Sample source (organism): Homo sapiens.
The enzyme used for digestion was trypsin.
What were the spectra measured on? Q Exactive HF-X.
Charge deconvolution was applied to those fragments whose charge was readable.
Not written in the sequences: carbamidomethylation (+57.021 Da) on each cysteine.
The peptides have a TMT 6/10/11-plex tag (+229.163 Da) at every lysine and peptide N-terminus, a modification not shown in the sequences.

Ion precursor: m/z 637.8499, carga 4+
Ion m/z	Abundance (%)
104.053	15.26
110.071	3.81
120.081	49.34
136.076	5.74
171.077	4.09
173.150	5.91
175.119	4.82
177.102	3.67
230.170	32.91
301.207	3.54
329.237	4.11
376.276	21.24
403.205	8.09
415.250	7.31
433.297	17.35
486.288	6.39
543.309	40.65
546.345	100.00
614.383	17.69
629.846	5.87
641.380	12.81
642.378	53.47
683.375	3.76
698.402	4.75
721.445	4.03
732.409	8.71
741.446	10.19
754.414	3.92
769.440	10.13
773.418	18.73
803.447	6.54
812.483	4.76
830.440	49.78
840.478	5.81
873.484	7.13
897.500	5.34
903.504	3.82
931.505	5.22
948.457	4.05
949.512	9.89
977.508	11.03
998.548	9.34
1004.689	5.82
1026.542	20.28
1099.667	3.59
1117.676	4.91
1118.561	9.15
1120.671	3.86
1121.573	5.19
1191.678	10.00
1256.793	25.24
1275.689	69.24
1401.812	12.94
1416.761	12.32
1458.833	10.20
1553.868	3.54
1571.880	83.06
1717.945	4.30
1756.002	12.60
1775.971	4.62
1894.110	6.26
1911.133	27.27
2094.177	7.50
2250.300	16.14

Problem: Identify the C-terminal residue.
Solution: Lysine, symbol K.

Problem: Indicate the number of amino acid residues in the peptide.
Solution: It contains 20 residues.

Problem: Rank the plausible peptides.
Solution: GQAGVMGFP[Oxidation]GP[Oxidation]KGAAGEP[Oxidation]GK
Confidence: very likely

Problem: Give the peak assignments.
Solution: 104.05 [immonium M]; 120.08 [immonium F]; 171.08 [internal-P[Oxidation]G]; 230.17 [intact tag]; 376.28 [y1]; 415.25 [b2]; 433.30 [y2]; 486.29 [b3]; 543.31 [b4]; 546.35 [y3]; 614.38 [a5]; 641.38 [internal-P[Oxidation]GP[Oxidation]K]; 642.38 [b5]; 698.40 [internal-P[Oxidation]GP[Oxidation]KG]; 732.41 [y5]; 769.44 [internal-P[Oxidation]GP[Oxidation]KGA]; 773.42 [b6]; 803.45 [y6]; 830.44 [b7]; 931.51 [y8]; 949.51 [a8]; 977.51 [b8]; 1401.81 [y10]; 1458.83 [y11]; 1553.87 [y12-H2O]; 1571.88 [y12]; 1775.97 [y14]

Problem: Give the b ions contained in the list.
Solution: b2, b3, b4, b5, b6, b7 and b8.